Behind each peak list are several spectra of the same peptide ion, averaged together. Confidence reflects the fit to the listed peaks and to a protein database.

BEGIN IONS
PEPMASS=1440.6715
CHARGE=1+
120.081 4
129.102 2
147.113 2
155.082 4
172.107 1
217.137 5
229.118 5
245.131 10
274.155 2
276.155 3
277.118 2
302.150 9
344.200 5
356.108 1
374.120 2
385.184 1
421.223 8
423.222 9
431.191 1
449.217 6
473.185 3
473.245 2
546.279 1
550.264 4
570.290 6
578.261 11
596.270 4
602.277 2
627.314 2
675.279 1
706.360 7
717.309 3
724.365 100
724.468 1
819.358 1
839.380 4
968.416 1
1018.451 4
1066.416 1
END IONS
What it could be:
  MLVEEDPGFFEK | firm
Formula: C66H97N13O21S
Monoisotopic mass: 1439.6643 Da
Explained intensity: 89%
Source protein: Carbonic anhydrase 2 (can, P61517)
Position in protein: 17-28
Protein's organism: Escherichia coli
Peak identities: immonium F = 120.081, y1-H2O = 129.102, y1 = 147.113, int. PG = 155.082, a2 = 217.137, int. VE = 229.118, b2 = 245.131, y2 = 276.155, int. FE = 277.118, int. PGF = 302.150, b3 = 344.200, int. EED-H2O = 356.108, int. EED = 374.120, y3 = 423.222, int. PGFF = 449.217, int. VEED = 473.185, b4 = 473.245, y4 = 570.290, int. PGFFE = 578.261, b5 = 602.277, y5 = 627.314, y6-H2O = 706.360, b6 = 717.309, y6 = 724.365, y7 = 839.380, y8 = 968.416, b9 = 1018.451

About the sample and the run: organism=Escherichia coli. The technique used to fragment the peptides was HCD.